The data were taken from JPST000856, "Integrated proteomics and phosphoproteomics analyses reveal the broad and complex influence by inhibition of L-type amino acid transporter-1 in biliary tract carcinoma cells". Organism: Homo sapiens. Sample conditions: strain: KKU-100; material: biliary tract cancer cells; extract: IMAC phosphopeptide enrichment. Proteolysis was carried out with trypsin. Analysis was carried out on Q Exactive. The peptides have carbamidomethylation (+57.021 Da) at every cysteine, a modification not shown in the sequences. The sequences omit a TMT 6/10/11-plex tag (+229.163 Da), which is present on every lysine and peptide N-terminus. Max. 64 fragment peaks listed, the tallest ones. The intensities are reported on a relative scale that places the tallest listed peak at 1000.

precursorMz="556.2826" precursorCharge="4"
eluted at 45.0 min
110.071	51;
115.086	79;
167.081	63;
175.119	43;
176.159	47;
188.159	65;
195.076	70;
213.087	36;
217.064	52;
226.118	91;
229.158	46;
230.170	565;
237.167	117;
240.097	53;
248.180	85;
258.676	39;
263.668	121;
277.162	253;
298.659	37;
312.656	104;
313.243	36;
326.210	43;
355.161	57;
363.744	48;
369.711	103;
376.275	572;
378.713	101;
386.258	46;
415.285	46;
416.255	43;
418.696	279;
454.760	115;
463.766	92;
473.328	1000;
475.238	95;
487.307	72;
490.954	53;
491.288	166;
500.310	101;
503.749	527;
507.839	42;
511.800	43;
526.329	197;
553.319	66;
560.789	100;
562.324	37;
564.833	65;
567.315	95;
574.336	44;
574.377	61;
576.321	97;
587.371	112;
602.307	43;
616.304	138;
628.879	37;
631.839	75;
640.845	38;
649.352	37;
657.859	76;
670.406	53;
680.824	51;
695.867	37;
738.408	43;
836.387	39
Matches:
#1 ARS(+79.97)PDLGPQEQM(+15.99)NPK [99%]
Mods: phosphorylation on S3 and oxidation on M12 | Elemental formula: C85[13C]8H155N24[15N]2O32PS | Theoretical neutral mass: 2221.0968 Da | Bonds covered: 10 of 14 | Protein match: Zinc finger and SCAN domain-containing protein 29 (ZSCAN29, Q8IWY8) | Protein's organism: Homo sapiens | Precursor neutral mass: 2221.101 Da | Order not fixed by the main ion series: A1-R2, P4-D5, P8-Q9, Q11-M12
Assignments:
ion	m/z
y1 +K	376.275
y2 +P	473.328
y2^2	237.167
y3 +N	587.371
b2^2 +AR	229.158
b3^2 +S(+79.97)	312.656
b5 +PD	836.387
b5^2	418.696
b6^2 +L	475.238
b7^2 +G	503.749
b9^2 +PQ	616.304
b10^2 +E	680.824
y4-CH4SO	670.406
b3-H3PO4	526.329
b3-H3PO4^2	263.668
b5-H3PO4	738.408
b5-H3PO4^2	369.711
b7-H3PO4^2	454.760
b9-H3PO4^2	567.315
b10-H3PO4^2	631.839
b11-H3PO4^2	695.867
PD internal	213.087
PQ internal	226.118
PQE internal	355.161
whole tag	230.170